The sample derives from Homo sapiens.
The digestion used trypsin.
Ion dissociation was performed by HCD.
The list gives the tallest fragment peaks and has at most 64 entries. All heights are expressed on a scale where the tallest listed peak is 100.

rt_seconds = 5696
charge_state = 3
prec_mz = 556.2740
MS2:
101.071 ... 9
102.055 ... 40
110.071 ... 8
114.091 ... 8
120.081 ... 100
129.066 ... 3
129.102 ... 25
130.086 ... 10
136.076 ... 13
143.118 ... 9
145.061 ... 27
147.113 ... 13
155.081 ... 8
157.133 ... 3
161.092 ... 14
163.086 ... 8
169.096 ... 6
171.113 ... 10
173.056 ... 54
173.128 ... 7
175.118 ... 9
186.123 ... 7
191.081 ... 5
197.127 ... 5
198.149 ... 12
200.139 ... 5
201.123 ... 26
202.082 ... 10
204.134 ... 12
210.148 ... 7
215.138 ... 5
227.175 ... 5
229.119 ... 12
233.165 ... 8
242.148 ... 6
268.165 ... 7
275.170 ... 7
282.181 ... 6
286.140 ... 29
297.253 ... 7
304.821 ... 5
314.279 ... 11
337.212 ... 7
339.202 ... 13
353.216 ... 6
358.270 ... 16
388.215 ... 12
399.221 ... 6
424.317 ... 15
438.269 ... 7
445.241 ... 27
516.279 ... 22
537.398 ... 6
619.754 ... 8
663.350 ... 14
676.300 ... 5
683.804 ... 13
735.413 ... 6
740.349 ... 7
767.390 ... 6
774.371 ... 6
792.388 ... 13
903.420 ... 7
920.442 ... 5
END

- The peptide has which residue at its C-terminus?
  That is lysine (K).

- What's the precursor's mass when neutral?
  It is 1665.800 Da, since (m/z − 1.00728) × 3 gives that value.

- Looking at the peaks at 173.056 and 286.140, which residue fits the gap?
  The observed gap, 113.084, agrees with the residue mass of leucine or isoleucine (L/I), 113.084.

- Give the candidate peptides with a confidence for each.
  [+43.0058]-ELFSNLQEFAGPSGK
Confidence: very high
Alternative assignments: none

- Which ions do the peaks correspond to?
  101.071	imm. Q
102.055	imm. E
120.081	imm. F
129.066	AG internal
129.102	y1-H2O
130.086	y1-NH3
145.061	a1
147.113	y1
155.081	GP internal
173.056	b1
186.123	y2-H2O
202.082	SN internal
204.134	y2
242.148	LQ internal
286.140	b2
388.215	y4
445.241	y5
516.279	y6
663.350	y7
774.371	y8-H2O
792.388	y8
903.420	y9-NH3
920.442	y9

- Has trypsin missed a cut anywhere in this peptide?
  Zero.

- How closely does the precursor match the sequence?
  The calculated value is m/z 556.2739, and the resulting error is +0.2 ppm.

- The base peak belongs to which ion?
  m/z 120.081 corresponds to imm. F, i.e. the immonium ion of phenylalanine.